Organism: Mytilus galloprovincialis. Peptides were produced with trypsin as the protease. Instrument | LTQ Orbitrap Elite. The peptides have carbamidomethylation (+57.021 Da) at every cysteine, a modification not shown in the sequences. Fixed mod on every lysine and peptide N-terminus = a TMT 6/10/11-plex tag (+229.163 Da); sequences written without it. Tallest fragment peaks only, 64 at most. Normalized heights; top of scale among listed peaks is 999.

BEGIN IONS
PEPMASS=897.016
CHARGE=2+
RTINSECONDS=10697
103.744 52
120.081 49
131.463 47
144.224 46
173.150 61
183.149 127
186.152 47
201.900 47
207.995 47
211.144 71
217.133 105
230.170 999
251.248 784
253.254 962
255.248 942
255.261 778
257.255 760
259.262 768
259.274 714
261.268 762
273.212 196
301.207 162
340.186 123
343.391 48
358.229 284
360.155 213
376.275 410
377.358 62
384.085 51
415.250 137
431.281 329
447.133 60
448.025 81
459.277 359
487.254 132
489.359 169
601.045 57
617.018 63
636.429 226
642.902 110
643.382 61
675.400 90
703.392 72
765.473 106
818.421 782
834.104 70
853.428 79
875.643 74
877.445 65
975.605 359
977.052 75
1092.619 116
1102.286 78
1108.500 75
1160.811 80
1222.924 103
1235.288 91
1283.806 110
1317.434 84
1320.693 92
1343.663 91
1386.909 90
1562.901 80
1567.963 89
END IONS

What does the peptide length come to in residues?
12 residues in total.

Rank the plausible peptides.
1) AGTPFDPLEFIK	0.99

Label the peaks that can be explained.
| m/z | ion |
|---|---|
| 120.081 | Imm-F |
| 230.170 | whole tag |
| 273.212 | a1 |
| 301.207 | b1 |
| 340.186 | internal PLE |
| 358.229 | b2 |
| 360.155 | internal PFD |
| 376.275 | y1 |
| 431.281 | a3 |
| 459.277 | b3 |
| 487.254 | internal PLEF |
| 489.359 | y2 |
| 636.429 | y3 |
| 675.400 | a5 |
| 703.392 | b5 |
| 765.473 | y4 |
| 818.421 | b6 |
| 975.605 | y6 |

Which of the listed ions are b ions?
b1, b2, b3, b5 and b6.

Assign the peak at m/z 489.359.
The peak at m/z 489.359 is assigned to y2, which represents the last 2 residues (IK), charge 1+.

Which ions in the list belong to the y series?
y1, y2, y3, y4 and y6.